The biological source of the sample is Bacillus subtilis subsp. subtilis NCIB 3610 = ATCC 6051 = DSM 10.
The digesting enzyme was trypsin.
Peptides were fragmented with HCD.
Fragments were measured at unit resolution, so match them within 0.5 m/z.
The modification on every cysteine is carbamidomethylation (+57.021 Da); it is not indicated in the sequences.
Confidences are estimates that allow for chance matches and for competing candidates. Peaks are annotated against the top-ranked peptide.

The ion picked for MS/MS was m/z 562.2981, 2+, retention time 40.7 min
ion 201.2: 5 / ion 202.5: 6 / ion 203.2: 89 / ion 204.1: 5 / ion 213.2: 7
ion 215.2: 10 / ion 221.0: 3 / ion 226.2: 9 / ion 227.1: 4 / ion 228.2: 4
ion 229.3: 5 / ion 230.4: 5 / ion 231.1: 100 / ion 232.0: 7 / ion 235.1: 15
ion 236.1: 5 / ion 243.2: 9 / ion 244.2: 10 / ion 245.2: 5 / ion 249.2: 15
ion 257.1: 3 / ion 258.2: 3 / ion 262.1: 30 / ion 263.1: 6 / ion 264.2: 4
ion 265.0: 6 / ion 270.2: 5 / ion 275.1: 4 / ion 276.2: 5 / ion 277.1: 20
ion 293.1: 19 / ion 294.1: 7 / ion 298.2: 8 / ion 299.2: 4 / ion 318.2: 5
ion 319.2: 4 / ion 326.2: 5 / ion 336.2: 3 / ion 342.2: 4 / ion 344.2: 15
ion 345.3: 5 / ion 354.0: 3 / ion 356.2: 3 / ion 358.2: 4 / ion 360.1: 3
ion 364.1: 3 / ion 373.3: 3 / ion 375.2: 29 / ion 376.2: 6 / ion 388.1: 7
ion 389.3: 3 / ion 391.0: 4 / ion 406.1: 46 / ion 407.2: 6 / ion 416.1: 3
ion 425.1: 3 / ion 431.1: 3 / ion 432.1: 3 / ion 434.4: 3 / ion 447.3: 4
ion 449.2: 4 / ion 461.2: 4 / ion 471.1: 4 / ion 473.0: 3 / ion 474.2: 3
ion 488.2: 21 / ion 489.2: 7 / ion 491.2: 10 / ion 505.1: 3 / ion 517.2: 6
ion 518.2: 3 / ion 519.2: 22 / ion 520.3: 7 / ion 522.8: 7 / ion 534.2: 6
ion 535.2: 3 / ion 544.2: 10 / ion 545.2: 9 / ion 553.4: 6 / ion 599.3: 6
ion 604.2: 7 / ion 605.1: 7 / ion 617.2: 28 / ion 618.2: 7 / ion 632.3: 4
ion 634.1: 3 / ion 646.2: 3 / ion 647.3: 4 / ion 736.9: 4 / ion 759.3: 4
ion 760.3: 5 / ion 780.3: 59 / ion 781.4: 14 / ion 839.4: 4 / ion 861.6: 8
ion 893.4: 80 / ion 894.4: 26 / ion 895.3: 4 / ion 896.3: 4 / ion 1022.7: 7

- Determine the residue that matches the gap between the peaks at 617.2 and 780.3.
  Gap of 163.1 observed, consistent with residue mass 163.1 for tyrosine (Y).

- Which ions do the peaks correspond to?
  262.1 is y2, 375.2 is y3, 488.2 is y4, 617.2 is y5, 780.3 is y6, 893.4 is y7, 231.1 is b2, 344.2 is b3, 599.3 is y5-H2O, 326.2 is b3-H2O, 203.2 is a2, 376.2 is y3 13C, 781.4 is y6 13C, 894.4 is y7 13C

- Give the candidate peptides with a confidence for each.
  TELYEIIDK
P(correct): 0.99

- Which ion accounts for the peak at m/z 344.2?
  m/z 344.2 is due to b3, that is, the first 3 residues (TEL), charge 1+.

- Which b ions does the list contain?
  b2 and b3.

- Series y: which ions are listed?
  y2, y3, y4, y5, y6 and y7.

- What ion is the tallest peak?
  The identity of the m/z 231.1 peak is b2: the first 2 residues (TE), charge 1+.